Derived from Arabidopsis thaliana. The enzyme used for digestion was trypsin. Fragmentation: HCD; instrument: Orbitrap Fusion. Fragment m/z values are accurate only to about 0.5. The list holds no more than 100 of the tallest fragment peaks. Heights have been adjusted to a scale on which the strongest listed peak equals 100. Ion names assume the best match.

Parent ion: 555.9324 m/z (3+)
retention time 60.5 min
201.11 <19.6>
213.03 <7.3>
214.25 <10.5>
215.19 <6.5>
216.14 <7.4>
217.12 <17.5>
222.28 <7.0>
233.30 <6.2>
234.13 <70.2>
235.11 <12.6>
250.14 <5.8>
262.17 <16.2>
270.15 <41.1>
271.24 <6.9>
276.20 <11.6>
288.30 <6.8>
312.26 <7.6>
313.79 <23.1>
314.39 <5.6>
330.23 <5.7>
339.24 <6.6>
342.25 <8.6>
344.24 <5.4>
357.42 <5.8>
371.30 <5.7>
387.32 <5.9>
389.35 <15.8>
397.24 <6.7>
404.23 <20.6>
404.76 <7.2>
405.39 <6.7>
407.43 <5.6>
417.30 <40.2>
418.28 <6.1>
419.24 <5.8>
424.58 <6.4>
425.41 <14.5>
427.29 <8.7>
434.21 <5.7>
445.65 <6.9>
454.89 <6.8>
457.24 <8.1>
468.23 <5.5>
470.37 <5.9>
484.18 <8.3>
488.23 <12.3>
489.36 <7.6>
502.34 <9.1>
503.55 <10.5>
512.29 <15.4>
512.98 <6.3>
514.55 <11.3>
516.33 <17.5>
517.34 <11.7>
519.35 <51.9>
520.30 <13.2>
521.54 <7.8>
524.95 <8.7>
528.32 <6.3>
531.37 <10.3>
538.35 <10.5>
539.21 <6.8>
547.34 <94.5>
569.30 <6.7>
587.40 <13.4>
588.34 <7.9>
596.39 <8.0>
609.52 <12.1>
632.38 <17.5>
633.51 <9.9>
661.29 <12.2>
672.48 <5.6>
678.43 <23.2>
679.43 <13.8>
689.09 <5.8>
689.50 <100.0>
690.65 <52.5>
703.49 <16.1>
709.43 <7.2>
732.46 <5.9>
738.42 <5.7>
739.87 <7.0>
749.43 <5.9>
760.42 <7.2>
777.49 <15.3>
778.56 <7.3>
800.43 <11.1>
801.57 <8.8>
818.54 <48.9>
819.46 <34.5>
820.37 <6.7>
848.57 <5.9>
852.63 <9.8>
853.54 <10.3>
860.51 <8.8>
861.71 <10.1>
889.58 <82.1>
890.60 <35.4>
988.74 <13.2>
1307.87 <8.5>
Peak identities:
* 276.20 = y2
* 404.23 = y3
* 519.35 = y4
* 632.38 = y5
* 689.50 = y6
* 818.54 = y7
* 889.58 = y8
* 988.74 = y9
* 1307.87 = y12
* 262.17 = b2
* 531.37 = b5
* 678.43 = b6
* 777.49 = b7
* 389.35 = b7^2
* 848.57 = b8
* 387.32 = y3-17
* 502.34 = y4-17
* 672.48 = y6-17
* 342.25 = b3-17
* 661.29 = b6-17
* 760.42 = b7-17
* 234.13 = a2
* 520.30 = y4+i
* 690.65 = y6+i
* 778.56 = b7+i
* 890.60 = y8+i
Proposed peptide: NFPGDFVAEGLDQTR (confidence 99%)
Molecular formula: C73H108N20O25; Calculated monoisotopic mass: 1664.7794 Da; Intensity explained: 45%; Cleavages seen: 11 of 14; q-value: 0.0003